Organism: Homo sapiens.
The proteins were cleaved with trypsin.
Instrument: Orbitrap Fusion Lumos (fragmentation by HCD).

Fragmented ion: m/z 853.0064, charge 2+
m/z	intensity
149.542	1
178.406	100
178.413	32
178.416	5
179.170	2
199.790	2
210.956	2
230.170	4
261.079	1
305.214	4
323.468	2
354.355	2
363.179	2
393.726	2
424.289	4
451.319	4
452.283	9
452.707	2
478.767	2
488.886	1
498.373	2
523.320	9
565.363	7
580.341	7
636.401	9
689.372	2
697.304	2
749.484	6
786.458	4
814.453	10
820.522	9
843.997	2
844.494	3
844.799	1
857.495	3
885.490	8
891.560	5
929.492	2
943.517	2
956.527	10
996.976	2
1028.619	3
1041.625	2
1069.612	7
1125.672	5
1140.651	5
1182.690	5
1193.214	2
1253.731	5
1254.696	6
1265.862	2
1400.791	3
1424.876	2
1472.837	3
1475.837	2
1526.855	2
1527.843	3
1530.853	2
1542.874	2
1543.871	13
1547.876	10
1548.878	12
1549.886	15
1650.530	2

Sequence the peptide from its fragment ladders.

The precursor ion at m/z 853.0064 carries charge 2+, so its neutral mass is 1703.998 Da.

Reading from the C-terminal end, the y series starts at water plus a proton (19.018):
y1 451.319: +432.301 = K(+304.21)
y2 565.363: +114.044 = N
y3 636.401: +71.038 = A
y4 749.484: +113.083 = L/I
y5 820.522: +71.038 = A
y6 891.560: +71.038 = A
y7 1028.619: +137.059 = H
y8 1125.672: +97.053 = P
y9 1182.690: +57.018 = G
y10 1253.731: +71.041 = A
Going from the last y ion to the whole peptide (MH+): 451.27 = F with the terminal +304.21

b ions in order from the N-terminus, measured from a proton (1.007):
b1 452.283: +451.276 = F with the terminal +304.21
b2 523.320: +71.037 = A
b3 580.341: +57.021 = G
b5 814.453: +234.112 = tentatively A + Y, or F + S, or H + P, order unknown
b6 885.490: +71.037 = A
b7 956.527: +71.037 = A
b8 1069.612: +113.085 = L/I
b9 1140.651: +71.039 = A
b10 1254.696: +114.045 = N
MH+ - H2O - last b ion: 432.30 = K(+304.21)

Match = (tmtpro)-FAGPHAALANK(tmtpro), mass (calc.) = 1703.997 Da. Caveat: nothing in these steps tells L from I.

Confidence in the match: 99%
Ions assigned: 305.214 -> intact tag | 363.179 -> int AGPH | 424.289 -> a1 | 451.319 -> y1 | 452.283 -> b1 | 478.767 -> b7++ | 523.320 -> b2 | 565.363 -> y2 | 580.341 -> b3 | 636.401 -> y3 | 749.484 -> y4 | 786.458 -> a5 | 814.453 -> b5 | 820.522 -> y5 | 843.997 -> p-H2O++ | 844.494 -> p-NH3++ | 857.495 -> a6 | 885.490 -> b6 | 891.560 -> y6 | 956.527 -> b7 | 1028.619 -> y7 | 1069.612 -> b8 | 1125.672 -> y8 | 1140.651 -> b9 | 1182.690 -> y9 | 1253.731 -> y10 | 1254.696 -> b10